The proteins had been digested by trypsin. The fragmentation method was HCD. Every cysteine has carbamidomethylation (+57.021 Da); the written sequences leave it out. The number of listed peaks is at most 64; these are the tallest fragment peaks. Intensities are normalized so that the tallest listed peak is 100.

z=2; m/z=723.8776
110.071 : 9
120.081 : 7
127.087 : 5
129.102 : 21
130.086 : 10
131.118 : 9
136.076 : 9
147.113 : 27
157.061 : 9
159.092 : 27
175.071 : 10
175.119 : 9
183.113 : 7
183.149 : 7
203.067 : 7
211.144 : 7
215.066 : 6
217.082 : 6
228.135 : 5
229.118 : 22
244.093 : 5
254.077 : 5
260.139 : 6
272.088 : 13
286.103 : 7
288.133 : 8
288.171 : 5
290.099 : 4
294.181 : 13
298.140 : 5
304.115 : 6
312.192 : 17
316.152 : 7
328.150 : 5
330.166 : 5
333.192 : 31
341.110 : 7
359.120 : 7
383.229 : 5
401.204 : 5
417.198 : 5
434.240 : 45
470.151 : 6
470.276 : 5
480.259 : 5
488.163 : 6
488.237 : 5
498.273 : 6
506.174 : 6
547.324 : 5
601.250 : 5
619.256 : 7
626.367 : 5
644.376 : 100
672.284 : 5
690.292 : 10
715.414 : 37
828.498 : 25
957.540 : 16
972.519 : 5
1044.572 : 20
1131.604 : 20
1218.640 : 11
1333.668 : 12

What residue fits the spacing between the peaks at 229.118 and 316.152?
A residue mass of 87.032, that of serine (S), matches the observed gap of 87.034.

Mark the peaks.
ion	m/z
y1	147.113
y2	333.192
y3	434.240
y4	547.324
y5	644.376
y6	715.414
y7	828.498
y8	957.540
y9	1044.572
y10	1131.604
y11	1218.640
y12	1333.668
b2	229.118
b3	316.152
b6	619.256
y1-H2O	129.102
y1-NH3	130.086
y5-H2O	626.367
b3-H2O	298.140
b6-H2O	601.250
internal SS-H2O	157.061
internal SS	175.071
internal PI-CO	183.149
internal N(+0.98)S	203.067
internal PI	211.144
internal SE	217.082
internal TW-CO	260.139
internal N(+0.98)SS-H2O	272.088
internal SSE-H2O	286.103
internal TW	288.133
internal N(+0.98)SS	290.099
internal PIT-H2O	294.181
internal SSE	304.115
internal PIT	312.192
internal SEL	330.166
internal APIT	383.229
internal SELA	401.204
internal SSEL	417.198
internal PITW	498.273
imm(W)	159.092

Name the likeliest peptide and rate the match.
LN(+0.98)SSSELAPITWK - confident, 99%

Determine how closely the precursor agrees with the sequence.
The m/z calculates to 723.8774, so the error is +0.3 ppm.

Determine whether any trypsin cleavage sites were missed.
There are none.